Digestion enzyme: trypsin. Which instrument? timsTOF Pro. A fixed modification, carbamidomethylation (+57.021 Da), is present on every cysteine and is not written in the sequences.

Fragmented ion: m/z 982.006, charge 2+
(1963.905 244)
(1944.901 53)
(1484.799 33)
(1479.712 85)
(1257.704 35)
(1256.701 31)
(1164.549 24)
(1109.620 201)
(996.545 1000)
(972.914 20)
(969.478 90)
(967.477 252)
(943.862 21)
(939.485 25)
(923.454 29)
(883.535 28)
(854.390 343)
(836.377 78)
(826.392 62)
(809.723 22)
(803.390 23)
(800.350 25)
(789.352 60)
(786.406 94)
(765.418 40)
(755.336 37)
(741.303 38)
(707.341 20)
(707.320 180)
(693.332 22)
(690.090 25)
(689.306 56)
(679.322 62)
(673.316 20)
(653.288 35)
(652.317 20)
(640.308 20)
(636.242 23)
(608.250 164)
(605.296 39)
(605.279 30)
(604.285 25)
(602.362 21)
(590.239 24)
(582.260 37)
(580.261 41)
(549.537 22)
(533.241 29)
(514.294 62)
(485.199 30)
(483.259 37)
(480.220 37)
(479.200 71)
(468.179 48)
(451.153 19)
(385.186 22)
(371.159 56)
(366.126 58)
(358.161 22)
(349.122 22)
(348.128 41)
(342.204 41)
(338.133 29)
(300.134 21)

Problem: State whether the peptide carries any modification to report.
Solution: Modifications to report: none.

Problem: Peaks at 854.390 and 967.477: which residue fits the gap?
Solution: Gap: 113.087 | Match: leucine or isoleucine (L/I) | Residue mass: 113.084

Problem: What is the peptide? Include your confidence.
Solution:
* DSYIEVFLPLGSQPELR: secure, 99%

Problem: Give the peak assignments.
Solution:
* 514.294 = y4
* 786.406 = y7
* 996.545 = y9
* 1109.620 = y10
* 1256.701 = y11
* 1484.799 = y13
* 366.126 = b3
* 608.250 = b5
* 707.320 = b6
* 854.390 = b7
* 967.477 = b8
* 590.239 = b5-H2O
* 689.306 = b6-H2O
* 836.377 = b7-H2O
* 338.133 = a3
* 580.261 = a5
* 679.322 = a6
* 826.392 = a7
* 1257.704 = y11 13C

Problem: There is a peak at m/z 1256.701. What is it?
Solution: For m/z 1256.701, the assignment is y11: the last 11 residues (FLPLGSQPELR), charge 1+.

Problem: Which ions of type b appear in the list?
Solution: b3, b5, b6, b7 and b8.